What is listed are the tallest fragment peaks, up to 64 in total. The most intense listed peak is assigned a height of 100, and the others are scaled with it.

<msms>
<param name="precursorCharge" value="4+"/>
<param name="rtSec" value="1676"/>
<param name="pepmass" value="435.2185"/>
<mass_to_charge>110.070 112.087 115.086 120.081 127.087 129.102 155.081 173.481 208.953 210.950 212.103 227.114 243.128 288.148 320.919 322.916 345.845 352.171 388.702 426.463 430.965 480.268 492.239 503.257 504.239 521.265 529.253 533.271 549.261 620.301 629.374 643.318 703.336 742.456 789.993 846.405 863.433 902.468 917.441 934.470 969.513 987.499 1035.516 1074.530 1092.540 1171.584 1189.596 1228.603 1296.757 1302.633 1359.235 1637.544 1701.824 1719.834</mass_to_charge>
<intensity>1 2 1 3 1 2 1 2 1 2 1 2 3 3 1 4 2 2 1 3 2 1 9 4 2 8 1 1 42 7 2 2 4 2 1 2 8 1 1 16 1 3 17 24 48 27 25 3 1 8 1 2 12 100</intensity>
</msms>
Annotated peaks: y6+ (620.301), y7++ +R (388.702), y8+ +S (863.433), y9+ +A (934.470), y10+ +T (1035.516), y10+++ (345.845), y11+ +G (1092.540), y12+ +P (1189.596), b2+ +RM (288.148), b4+ +FG (492.239), b5+ +G (549.261), b7+ +PG (703.336), b7++ (352.171), b13+ (1302.633), y8-NH3+ (846.405), y9-NH3+ (917.441), y11-H2O+ (1074.530), y12-H2O+ (1171.584), y13-H2O+ (1228.603), a5+ (521.265), precursor-NH3++++ (430.965), GP-CO internal (127.087), GP internal (155.081), GGP internal (212.103), immonium R-NH3 (112.087), immonium F (120.081)
Likeliest peptide: RMFGGPGTASRPSSSRS
Match confidence: 99%
Modified residues: none
Elemental formula: C70H116N26O24S
Theoretical neutral mass: 1736.8376 Da
Bond coverage: 10 of 16
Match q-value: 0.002
Organism: Homo sapiens
Stretches of unproven order: R1-M2, F3-G4, P12-S13, S14-S17

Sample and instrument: The specimen is from Homo sapiens. The sample: run type: fraction series; strain: SK-N-MC expressing HLA-A*02:01; material: cells; health: Ewing sarcoma; treatment: untreated; extract: HLA class I peptides (bb7.2 immunoprecipitation); fraction: 2. Enzyme: none (no digestion step). Spectra were acquired on Orbitrap Fusion.